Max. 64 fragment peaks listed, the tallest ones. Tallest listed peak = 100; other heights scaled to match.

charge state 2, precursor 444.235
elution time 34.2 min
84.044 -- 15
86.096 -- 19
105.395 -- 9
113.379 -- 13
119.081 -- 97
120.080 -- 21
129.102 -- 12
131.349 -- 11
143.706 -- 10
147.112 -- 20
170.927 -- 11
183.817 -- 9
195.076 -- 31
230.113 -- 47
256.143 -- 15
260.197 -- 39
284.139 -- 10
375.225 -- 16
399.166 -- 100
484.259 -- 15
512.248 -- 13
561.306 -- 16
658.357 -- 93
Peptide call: TQPWDIK (near certain, 99%)
Formula: C41H62N10O12
Calculated mass: 886.4549 Da
Intensity explained: 61%
Cleavages seen: 5 of 6
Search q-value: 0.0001
Observed mass: 886.455 Da
Residues whose order the peaks leave open: T1-Q2
Ions assigned: 147.11 y1; 260.20 y2; 375.23 y3; 561.31 y4; 658.36 y5; 230.11 b2; 129.10 y1-H2O; 399.17 internal-PWD; 512.25 internal-PWDI; 84.04 immonium Q-NH3; 86.10 immonium L/I

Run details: The sample was sourced from Arabidopsis thaliana. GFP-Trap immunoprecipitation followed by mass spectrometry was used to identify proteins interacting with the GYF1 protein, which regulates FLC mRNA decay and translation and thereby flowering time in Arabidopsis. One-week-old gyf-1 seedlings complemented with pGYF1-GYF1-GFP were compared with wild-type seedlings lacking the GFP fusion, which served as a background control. Protein cleavage by trypsin. These are HCD spectra acquired on Orbitrap Eclipse.